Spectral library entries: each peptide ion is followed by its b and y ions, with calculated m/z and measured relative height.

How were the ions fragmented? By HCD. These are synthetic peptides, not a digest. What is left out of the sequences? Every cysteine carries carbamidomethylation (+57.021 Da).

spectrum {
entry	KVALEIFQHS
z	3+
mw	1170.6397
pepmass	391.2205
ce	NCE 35
# MZ,Intensity,Ion
106.050,27.61,y1
186.087,2.76,y3^2+
228.171,6.62,b2
243.109,100.00,y2
259.622,6.13,y4^2+
299.208,16.43,b3
371.167,11.30,y3
412.292,27.05,b4
518.236,36.96,y4
541.334,29.86,b5
631.320,6.95,y5
654.419,4.44,b6
}

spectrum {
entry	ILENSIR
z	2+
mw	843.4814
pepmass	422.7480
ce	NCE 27
# MZ,Intensity,Ion
175.119,3.92,y1
227.175,14.73,b2
288.203,1.01,y2
356.218,1.05,b3
366.206,2.91,y6^2+
375.235,3.23,y3
489.278,20.29,y4
557.293,0.14,b5
618.321,100.00,y5
731.405,46.12,y6
}

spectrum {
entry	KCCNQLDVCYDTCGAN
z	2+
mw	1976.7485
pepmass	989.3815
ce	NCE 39
# MZ,Intensity,Ion
133.061,100.00,y1
204.098,19.86,y2
289.133,27.37,b2
421.150,25.49,y4
449.164,21.47,b3
691.265,38.23,b5
804.349,40.26,b6
919.376,99.27,b7
1018.444,47.44,b8
1178.475,20.06,b9
}

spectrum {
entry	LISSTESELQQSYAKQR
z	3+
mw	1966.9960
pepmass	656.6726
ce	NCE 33
# MZ,Intensity,Ion
175.119,11.94,y1
227.175,33.37,b2
303.178,16.93,y2
314.207,5.04,b3
376.706,0.97,y6^2+
431.272,13.17,y3
440.735,0.70,y7^2+
502.310,17.79,y4
504.765,1.24,y8^2+
561.307,9.41,y9^2+
625.828,6.40,y10^2+
665.373,14.86,y5
669.344,22.99,y11^2+
733.865,16.21,y12^2+
752.405,35.01,y6
784.389,19.51,y13^2+
827.905,17.58,y14^2+
871.421,100.00,y15^2+
880.464,40.16,y7
927.963,7.17,y16^2+
1008.522,37.50,y8
1121.606,22.39,y9
1250.649,7.58,y10
1337.681,11.06,y11
1466.701,2.74,b13
1466.723,2.74,y12
}

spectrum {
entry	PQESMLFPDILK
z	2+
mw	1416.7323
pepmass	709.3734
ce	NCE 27
# MZ,Intensity,Ion
147.113,27.95,y1
226.119,100.00,b2
260.197,29.17,y2
355.161,66.80,b3
373.281,14.26,y3
442.193,17.48,b4
573.234,11.82,b5
585.361,63.09,y5
660.847,16.88,y11^2+
686.318,26.68,b6
732.429,66.85,y6
833.386,29.32,b7
845.513,40.33,y7
976.554,21.61,y8
1045.466,9.44,b9
1063.586,43.43,y9
1158.550,19.17,b10
1192.628,78.61,y10
1320.687,7.61,y11
}

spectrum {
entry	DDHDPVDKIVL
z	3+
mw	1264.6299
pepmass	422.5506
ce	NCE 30
# MZ,Intensity,Ion
132.102,62.45,y1
231.061,2.18,b2
231.170,6.35,y2
242.077,10.19,b4^2+
290.604,5.39,b5^2+
368.120,18.97,b3
392.252,1.88,y7^2+
461.699,4.91,b8^2+
472.349,4.06,y4
483.147,100.00,b4
518.241,14.99,b9^2+
567.775,3.49,b10^2+
580.200,55.76,b5
587.376,35.94,y5
679.268,14.20,b6
794.295,19.60,b7
922.390,9.61,b8
}

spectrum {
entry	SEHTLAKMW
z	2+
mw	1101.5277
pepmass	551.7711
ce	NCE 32
# MZ,Intensity,Ion
205.097,100.00,y1
217.082,13.56,b2
336.138,62.45,y2
354.141,36.45,b3
384.206,9.09,b7^2+
443.734,66.50,y7^2+
449.726,16.00,b8^2+
455.188,32.81,b4
464.233,20.23,y3
535.270,11.44,y4
568.273,25.71,b5
639.310,45.46,b6
648.354,17.77,y5
749.401,30.86,y6
767.405,11.82,b7
886.460,11.47,y7
898.445,19.59,b8
}

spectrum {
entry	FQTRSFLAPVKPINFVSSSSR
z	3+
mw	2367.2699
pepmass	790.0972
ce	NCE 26
# MZ,Intensity,Ion
175.119,4.28,y1
262.151,0.81,y2
276.134,1.31,b2
436.215,2.47,y4
440.737,1.51,b7^2+
476.256,5.89,b8^2+
523.247,8.54,y5
524.782,12.63,b9^2+
533.283,2.22,b4
547.285,36.72,y10^2+
574.317,2.86,b10^2+
611.333,20.12,y11^2+
622.315,10.75,y6
638.364,2.47,b11^2+
686.890,8.95,b12^2+
709.394,16.97,y13^2+
743.432,4.10,b13^2+
744.912,2.55,y14^2+
767.383,2.30,b6
769.384,9.77,y7
800.454,2.76,b14^2+
801.454,2.09,y15^2+
873.988,2.13,b15^2+
880.468,8.82,b7
883.427,21.02,y8
923.522,4.90,b16^2+
951.505,53.81,b8
996.511,7.78,y9
1054.070,1.85,b19^2+
1093.564,100.00,y10
1147.626,45.63,b10
1221.659,5.58,y11
1275.721,22.94,b11
1320.727,1.11,y12
1417.780,1.35,y13
}

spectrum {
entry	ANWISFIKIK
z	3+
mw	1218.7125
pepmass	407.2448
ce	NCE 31
# MZ,Intensity,Ion
147.113,32.52,y1
186.087,24.27,b2
260.197,22.12,y2
324.726,6.09,y5^2+
368.242,12.89,y6^2+
372.167,3.77,b3
388.292,26.98,y3
424.784,7.71,y7^2+
501.376,35.45,y4
517.823,2.08,y8^2+
648.444,24.55,y5
735.476,100.00,y6
848.560,21.94,y7
}